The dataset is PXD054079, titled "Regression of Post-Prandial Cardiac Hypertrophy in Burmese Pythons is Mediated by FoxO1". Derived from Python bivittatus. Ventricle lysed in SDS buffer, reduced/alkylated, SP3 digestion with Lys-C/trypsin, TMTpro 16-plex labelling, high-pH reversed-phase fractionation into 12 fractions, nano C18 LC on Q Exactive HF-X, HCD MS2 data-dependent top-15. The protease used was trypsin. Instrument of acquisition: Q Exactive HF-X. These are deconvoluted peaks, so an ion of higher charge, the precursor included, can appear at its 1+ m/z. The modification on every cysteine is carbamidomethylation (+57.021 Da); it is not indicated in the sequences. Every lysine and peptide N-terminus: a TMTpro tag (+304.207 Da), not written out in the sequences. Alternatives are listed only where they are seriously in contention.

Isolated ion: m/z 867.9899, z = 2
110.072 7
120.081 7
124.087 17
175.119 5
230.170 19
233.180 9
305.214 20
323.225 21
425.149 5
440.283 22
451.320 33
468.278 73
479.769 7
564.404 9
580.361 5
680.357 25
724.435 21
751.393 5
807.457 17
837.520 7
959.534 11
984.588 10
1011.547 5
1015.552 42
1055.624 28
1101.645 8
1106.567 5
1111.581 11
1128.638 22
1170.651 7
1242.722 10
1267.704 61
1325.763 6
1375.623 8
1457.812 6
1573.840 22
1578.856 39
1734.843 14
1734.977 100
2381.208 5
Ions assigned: 120.081: imm F, 305.214: whole tag, 440.283: a1+, 451.320: y1+, 468.278: b1+, 564.404: y2+, 680.357: b3+, 724.435: y3+, 751.393: b4+, 837.520: y4+, 984.588: y5+, 1011.547: b6+, 1055.624: y6+, 1170.651: y7+, 1267.704: y8+, 1734.977: precursor+
Putative peptide: YPN[+0.9840]AFICLK
Probability correct: 0.99
Mods: deamidation on N3
Calculated mass: 1733.9672 Da
Mass error: -1.1 ppm
Explained intensity: 58%
Bonds covered: 8 of 8
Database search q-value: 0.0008
Protein: Mimecan (OGN, A0A9F2N9E9)
Location: 282-290
Taxon: Python bivittatus
Measured neutral mass: 1733.965 Da